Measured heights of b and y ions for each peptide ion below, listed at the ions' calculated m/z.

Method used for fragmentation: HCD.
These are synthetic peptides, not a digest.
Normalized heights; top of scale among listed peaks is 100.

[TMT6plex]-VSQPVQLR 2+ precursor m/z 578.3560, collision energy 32
175.1190 77 y1
288.2030 9 y2
329.2386 60 b1
370.7243 16 y6²⁺
416.2707 25 b2
515.3300 3 y4
544.3292 100 b3
612.3828 43 y5
641.3820 5 b4
740.4413 63 y6
827.4734 88 y7
868.5090 48 b6
981.5930 23 b7

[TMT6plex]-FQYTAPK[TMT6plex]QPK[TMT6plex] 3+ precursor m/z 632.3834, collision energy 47
301.1972 2 y3²⁺
376.2757 30 y1
377.2386 55 b1
473.3285 100 y2
479.8261 1 y4²⁺
505.2972 50 b2
528.3525 13 y5²⁺
563.8711 4 y6²⁺
601.3871 7 y3
614.3949 2 y7²⁺
647.8817 3 b7²⁺
668.3605 22 b3
695.9266 1 y8²⁺
711.9109 1 b8²⁺
769.4082 23 b4
840.4453 15 b5
937.4981 1 b6
958.6450 1 y4
1055.6978 5 y5

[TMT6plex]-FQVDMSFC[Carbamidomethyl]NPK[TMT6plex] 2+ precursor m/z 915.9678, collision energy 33
376.2757 13 y1
377.2386 27 b1
473.3285 100 y2
505.2972 34 b2
587.3714 18 y3
604.3656 14 b3
719.3926 59 b4
747.4021 23 y4
850.4330 19 b5
894.4705 13 y5
937.4651 18 b6
981.5025 19 y6
1084.5334 10 b7
1112.5430 21 y7
1227.5699 15 y8
1244.5641 10 b8
1326.6383 10 y9
1358.6071 27 b9
1454.6969 9 y10

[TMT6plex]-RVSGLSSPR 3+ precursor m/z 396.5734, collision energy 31
175.1190 35 y1
193.6393 15 b1²⁺
243.1735 3 b2²⁺
272.1717 17 y2
280.1635 1 y5²⁺
286.6895 4 b3²⁺
315.2003 8 b4²⁺
359.2037 19 y3
371.7423 7 b5²⁺
386.2713 2 b1
415.2583 28 b6²⁺
446.2358 100 y4
458.7743 52 b7²⁺
507.3007 7 b8²⁺
559.3198 18 y5
616.3413 25 y6
629.3932 4 b4
703.3734 16 y7
742.4773 3 b5
802.4418 11 y8
829.5093 4 b6
916.5413 3 b7